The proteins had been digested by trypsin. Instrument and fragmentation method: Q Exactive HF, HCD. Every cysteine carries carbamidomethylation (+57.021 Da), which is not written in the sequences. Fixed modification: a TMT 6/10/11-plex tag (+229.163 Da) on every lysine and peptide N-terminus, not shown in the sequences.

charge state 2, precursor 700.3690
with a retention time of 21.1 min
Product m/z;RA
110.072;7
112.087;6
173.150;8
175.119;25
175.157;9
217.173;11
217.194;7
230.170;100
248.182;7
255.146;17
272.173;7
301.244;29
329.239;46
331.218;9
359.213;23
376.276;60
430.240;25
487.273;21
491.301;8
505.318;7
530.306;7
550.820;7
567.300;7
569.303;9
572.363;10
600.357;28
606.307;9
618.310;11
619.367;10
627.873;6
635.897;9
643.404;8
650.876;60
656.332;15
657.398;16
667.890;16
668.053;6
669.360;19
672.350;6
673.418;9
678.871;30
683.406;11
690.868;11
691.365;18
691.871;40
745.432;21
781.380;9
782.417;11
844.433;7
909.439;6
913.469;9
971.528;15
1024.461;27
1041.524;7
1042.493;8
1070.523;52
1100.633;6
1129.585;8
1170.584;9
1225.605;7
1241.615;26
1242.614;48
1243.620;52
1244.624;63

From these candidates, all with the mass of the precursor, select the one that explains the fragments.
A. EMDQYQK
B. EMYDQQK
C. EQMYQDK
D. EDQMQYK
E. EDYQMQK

EQMYQDK (C). The counts of b and y ions that match are 4 for A, 4 for B, 12 for C, 4 for D and 4 for E.

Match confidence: 0.99
Peak identities:
| m/z | ion |
|---|---|
| 230.170 | intact tag |
| 331.218 | a1+ |
| 359.213 | b1+ |
| 376.276 | y1+ |
| 487.273 | b2+ |
| 491.301 | y2+ |
| 618.310 | b3+ |
| 619.367 | y3+ |
| 691.365 | p-H2O++ |
| 781.380 | b4+ |
| 782.417 | y4+ |
| 909.439 | b5+ |
| 913.469 | y5+ |
| 1024.461 | b6+ |
| 1041.524 | y6+ |